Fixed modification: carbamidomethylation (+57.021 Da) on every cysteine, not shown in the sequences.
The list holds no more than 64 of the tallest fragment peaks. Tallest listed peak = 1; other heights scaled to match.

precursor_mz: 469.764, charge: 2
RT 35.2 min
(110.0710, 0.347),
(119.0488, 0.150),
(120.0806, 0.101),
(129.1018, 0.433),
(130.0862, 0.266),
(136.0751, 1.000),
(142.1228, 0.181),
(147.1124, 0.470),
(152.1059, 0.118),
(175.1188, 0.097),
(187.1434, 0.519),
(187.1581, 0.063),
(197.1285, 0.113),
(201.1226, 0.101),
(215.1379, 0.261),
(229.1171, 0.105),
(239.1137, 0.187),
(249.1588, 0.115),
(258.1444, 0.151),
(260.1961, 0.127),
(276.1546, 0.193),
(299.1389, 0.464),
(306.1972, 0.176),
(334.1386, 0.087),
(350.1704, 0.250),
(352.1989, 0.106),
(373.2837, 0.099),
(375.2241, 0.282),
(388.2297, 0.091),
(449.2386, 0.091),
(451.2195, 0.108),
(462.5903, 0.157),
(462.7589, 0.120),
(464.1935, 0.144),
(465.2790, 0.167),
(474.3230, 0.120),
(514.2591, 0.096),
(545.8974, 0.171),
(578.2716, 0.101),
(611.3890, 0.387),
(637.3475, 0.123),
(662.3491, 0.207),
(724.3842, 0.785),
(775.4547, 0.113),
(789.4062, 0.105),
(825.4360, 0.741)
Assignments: 129.1018 -> y1-H2O, 130.0862 -> y1-NH3, 136.0751 -> imm. Y, 147.1124 -> y1, 187.1434 -> a2, 197.1285 -> b2-H2O, 201.1226 -> internal VE-CO, 215.1379 -> b2, 229.1171 -> internal VE, 258.1444 -> y2-H2O, 276.1546 -> y2, 350.1704 -> internal SYV, 375.2241 -> y3, 449.2386 -> internal SYVV, 451.2195 -> internal TSYV, 637.3475 -> y5, 724.3842 -> y6, 825.4360 -> y7
Sequences that fit:
1. ITSYVVEK: confident
Modifications: none; Chemical formula: C43H71N9O14; Calculated monoisotopic mass: 937.5120 Da; Cleavages seen: 6 of 7; Protein match: Titin (Ttn, A2ASS6); Position in protein: 23177-23184; Order not shown by the fragments: Y4-V5

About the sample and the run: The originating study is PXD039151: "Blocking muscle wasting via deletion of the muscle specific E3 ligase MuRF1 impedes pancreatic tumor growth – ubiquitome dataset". Organism of origin: Mus musculus. Tibialis anterior muscles pooled per group (3-6 mice), proteins extracted and trypsin digested, diGly (K-ε-GG) peptides enriched with the PTMScan Ubiquitin Remnant Motif kit, LC-MS/MS on Orbitrap Fusion Lumos. Sample details: material: tibialis anterior muscle (pooled); extract: diGly (K-ε-GG) ubiquitin remnant peptide enrichment. Digested with trypsin. Mass spectrometer Orbitrap Fusion Lumos, fragmentation HCD.